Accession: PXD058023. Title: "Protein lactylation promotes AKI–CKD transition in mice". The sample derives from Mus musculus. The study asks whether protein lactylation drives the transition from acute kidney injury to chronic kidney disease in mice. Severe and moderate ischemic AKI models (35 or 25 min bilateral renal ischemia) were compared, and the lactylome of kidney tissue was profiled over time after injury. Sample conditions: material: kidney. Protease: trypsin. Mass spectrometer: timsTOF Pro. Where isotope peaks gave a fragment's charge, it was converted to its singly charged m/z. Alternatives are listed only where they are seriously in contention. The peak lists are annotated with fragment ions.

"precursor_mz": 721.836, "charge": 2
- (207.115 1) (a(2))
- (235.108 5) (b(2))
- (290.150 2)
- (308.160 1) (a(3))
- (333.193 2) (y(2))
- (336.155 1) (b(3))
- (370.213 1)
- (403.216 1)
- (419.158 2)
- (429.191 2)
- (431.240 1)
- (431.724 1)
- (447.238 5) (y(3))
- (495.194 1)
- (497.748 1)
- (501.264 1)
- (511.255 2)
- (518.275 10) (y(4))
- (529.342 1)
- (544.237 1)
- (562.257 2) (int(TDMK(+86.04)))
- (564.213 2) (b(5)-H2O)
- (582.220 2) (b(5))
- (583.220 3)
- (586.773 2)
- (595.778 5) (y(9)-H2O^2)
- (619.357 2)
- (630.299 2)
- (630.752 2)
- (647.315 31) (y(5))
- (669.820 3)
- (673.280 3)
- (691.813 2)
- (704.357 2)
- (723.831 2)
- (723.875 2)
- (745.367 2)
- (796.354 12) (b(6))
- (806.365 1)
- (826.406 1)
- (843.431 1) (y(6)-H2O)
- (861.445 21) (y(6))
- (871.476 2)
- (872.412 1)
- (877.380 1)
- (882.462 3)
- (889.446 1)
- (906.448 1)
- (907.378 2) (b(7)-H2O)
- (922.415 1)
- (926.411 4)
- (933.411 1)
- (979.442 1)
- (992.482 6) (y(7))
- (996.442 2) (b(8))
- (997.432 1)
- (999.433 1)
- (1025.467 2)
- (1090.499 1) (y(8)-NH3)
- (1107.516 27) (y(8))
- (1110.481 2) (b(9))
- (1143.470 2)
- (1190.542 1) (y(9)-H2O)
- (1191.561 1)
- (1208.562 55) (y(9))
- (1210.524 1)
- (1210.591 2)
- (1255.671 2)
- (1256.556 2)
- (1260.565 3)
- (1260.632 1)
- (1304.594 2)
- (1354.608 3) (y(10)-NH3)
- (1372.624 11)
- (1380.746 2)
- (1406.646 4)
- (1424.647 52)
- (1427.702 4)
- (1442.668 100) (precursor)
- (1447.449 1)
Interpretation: AYTDMK(+86.04)EANWK (0.90)
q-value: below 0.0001
Protein: Serum amyloid A-1 protein (Saa1, P05366)
Residues: 38-48